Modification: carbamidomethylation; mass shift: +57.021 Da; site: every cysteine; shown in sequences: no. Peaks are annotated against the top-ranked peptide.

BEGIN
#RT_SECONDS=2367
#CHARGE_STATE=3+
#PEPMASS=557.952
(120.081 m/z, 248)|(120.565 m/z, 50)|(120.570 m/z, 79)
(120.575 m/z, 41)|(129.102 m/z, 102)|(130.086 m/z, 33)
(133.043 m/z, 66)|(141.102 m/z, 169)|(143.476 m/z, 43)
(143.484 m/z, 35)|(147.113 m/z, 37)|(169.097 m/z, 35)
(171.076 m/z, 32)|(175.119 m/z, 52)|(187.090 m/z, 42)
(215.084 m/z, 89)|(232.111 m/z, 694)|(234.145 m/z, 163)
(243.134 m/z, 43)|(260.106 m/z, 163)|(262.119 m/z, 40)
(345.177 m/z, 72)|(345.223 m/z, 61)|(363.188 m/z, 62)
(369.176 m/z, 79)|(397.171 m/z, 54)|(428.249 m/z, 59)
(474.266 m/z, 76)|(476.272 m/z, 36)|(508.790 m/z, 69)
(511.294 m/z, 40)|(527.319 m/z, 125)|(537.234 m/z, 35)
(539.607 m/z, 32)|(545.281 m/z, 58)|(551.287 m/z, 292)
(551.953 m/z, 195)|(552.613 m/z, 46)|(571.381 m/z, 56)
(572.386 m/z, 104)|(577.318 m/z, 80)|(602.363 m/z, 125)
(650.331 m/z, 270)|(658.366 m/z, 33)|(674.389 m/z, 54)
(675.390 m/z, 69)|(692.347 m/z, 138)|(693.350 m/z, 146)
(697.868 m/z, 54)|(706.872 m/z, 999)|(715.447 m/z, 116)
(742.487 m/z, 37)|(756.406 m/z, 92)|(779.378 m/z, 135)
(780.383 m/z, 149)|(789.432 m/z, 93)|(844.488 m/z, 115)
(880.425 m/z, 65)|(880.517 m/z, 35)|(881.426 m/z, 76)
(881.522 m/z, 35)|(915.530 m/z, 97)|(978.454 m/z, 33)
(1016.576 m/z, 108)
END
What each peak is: y1 +R = 175.12, y3 +GI = 345.22, y4 +E = 474.27, y5 +K = 602.36, y6 +I = 715.45, y7 +E = 844.49, y8 +A = 915.53, y9 +T = 1016.58, y9(2+) = 508.79, y12(2+) +N(-nh3)GE = 650.33, y13(2+) +L = 706.87, y14(2+) +V = 756.41, b2 +CV = 260.11, y13-H2O(2+) = 697.87, a1 = 133.04, a2 = 232.11, int EI = 243.13, int LN(-nh3)GE = 397.17, int IKEG = 428.25
Best hit: CVLN(-nh3)GETAEIKEGIR, likely
Precursor neutral mass: 1670.834 Da

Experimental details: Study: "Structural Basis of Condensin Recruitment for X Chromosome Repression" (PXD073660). The sample was obtained from Caenorhabditis elegans. Enzymatic digestion was performed using trypsin. Instrument used: Orbitrap Ascend.